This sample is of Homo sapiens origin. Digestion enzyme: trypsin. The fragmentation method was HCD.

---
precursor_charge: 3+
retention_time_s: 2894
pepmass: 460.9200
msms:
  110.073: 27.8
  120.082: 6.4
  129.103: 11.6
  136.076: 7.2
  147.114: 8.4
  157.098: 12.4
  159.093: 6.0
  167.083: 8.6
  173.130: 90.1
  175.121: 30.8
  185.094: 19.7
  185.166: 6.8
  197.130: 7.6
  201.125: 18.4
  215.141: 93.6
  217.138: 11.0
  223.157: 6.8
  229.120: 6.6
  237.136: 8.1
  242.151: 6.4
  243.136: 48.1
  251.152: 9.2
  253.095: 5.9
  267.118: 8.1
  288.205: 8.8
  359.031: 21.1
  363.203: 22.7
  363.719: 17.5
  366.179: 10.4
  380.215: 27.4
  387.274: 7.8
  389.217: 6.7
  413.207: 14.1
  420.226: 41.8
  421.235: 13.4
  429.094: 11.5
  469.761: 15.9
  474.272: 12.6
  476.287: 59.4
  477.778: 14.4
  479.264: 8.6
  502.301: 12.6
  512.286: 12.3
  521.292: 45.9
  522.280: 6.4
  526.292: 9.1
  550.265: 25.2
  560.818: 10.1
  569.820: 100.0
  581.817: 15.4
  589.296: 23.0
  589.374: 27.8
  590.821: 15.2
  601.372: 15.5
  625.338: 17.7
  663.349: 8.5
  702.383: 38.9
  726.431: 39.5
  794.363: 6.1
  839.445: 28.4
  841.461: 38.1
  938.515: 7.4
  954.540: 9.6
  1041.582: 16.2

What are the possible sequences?
IEPSIN(+0.98)HILSTR (confidence 90%)

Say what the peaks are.
110.073 -> H immonium | 157.098 -> int(PS-CO) | 167.083 -> int(PS-H2O) | 173.130 -> int(SI-CO) | 175.121 -> y1 | 185.094 -> int(PS) | 201.125 -> int(SI) | 215.141 -> a2 | 223.157 -> int(HI-CO) | 229.120 -> int(IN(+0.98)) | 243.136 -> b2 | 251.152 -> int(HI) | 253.095 -> int(N(+0.98)H) | 363.203 -> y3 | 363.719 -> y6++ | 366.179 -> int(IN(+0.98)H) | 380.215 -> y10+++ | 413.207 -> int(PSIN(+0.98)) | 421.235 -> y7++ | 476.287 -> y4 | 477.778 -> y8++ | 479.264 -> int(IN(+0.98)HI) | 512.286 -> y9-H2O++ | 521.292 -> y9++ | 550.265 -> int(PSIN(+0.98)H) | 560.818 -> y10-H2O++ | 569.820 -> y10++ | 589.374 -> y5 | 625.338 -> y11-H2O++ | 663.349 -> int(PSIN(+0.98)HI) | 726.431 -> y6 | 841.461 -> y7 | 954.540 -> y8 | 1041.582 -> y9